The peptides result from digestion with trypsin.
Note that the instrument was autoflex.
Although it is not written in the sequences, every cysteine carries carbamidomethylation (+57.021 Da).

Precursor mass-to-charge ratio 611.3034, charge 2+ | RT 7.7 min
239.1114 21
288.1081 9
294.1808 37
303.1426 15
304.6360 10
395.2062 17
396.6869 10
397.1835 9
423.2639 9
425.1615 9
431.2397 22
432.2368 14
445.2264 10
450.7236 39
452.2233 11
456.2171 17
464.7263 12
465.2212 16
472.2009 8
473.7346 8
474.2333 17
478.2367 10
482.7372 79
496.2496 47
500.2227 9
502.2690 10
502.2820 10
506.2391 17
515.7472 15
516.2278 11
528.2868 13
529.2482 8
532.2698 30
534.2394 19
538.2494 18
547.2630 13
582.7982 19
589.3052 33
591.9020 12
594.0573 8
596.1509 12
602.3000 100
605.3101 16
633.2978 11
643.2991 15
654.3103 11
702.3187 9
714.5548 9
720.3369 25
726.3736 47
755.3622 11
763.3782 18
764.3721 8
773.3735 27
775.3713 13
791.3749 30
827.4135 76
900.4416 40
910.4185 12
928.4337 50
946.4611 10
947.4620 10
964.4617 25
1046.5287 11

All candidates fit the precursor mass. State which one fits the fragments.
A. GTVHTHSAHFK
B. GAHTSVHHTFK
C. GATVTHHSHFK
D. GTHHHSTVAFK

Answer: A
b and y ion matches: 18 for A, 5 for B, 7 for C and 6 for D.

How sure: near certain, 99%
Interpreted peaks:
239.1114 int(HT)
294.1808 y_2
395.2062 b_4
397.1835 int(THSA)
431.2397 y_3
464.7263 b_9(2+)
473.7346 y_8-H2O(2+)
474.2333 y_8-NH3(2+)
478.2367 b_5-H2O
482.7372 y_8(2+)
496.2496 b_5
502.2820 y_4
529.2482 b_10-H2O(2+)
532.2698 y_9(2+)
538.2494 b_10(2+)
582.7982 y_10(2+)
589.3052 y_5
602.3000 precursor-H2O(2+)
605.3101 a_6
633.2978 b_6
702.3187 b_7-H2O
720.3369 b_7
726.3736 y_6
763.3782 a_8
773.3735 b_8-H2O
791.3749 b_8
827.4135 y_7
900.4416 a_9
910.4185 b_9-H2O
928.4337 b_9
946.4611 y_8-H2O
947.4620 y_8-NH3
964.4617 y_8
1046.5287 y_9-NH3